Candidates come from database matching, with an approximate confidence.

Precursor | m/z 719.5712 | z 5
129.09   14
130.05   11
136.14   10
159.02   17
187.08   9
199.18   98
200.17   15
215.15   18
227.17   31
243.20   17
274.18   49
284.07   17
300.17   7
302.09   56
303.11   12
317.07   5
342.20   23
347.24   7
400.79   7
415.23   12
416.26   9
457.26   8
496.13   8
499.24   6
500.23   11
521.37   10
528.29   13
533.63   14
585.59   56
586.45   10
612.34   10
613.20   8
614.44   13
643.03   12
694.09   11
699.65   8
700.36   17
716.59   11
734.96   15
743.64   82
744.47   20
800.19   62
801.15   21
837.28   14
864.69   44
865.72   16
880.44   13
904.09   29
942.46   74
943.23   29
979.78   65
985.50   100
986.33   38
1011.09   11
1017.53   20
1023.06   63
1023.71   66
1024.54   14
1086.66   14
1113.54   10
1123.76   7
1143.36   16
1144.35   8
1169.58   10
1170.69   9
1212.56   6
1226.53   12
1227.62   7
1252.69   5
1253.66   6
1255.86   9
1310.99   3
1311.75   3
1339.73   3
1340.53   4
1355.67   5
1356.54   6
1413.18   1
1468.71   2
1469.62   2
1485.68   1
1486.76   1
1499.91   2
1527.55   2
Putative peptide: LIDWLEDAESHLDSELEISNDPDKIKLQLSK (near certain)
PTMs: none
Explained intensity: 53%
Backbone bonds with an ion: 18 of 30
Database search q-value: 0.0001
Protein match: Microtubule-actin cross-linking factor 1, isoforms 6/7 (Macf1, Q69ZZ9)
Position in protein: 2480-2510
Neutral mass: 3592.820 Da
Annotation: y3+ = 347.24, y6+ = 716.59, y7++ = 415.23, y10+ = 1169.58, y10++ = 585.59, y11++ = 643.03, y13++ = 743.64, y14++ = 800.19, y15++ = 864.69, y16+++ = 614.44, y19++ = 1086.66, y20++ = 1143.36, y22+++ = 837.28, y23+++ = 880.44, y24++ = 1355.67, y24+++ = 904.09, y25+++ = 942.46, y27+++ = 1023.06, b2+ = 227.17, b3+ = 342.20, b4+ = 528.29, y1-H2O+ = 129.09, y4-H2O+ = 457.26, b22-H2O++ = 1252.69, a2+ = 199.18, a4+ = 500.23, y17++ or y26+++ = 985.50, W immonium = 159.02, y10+ 13C = 1170.69

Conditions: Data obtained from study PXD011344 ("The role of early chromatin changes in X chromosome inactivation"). Sample from Mus musculus. The sample: strain: TX1072 female embryonic stem cell line or derived clone; material: embryonic stem cell nuclear extract; extract: anti-FLAG immunoprecipitation, on-bead digest. Digestion enzyme: trypsin. Spectra were recorded on Orbitrap Fusion using HCD fragmentation. Fragment m/z values are accurate only to about 0.5.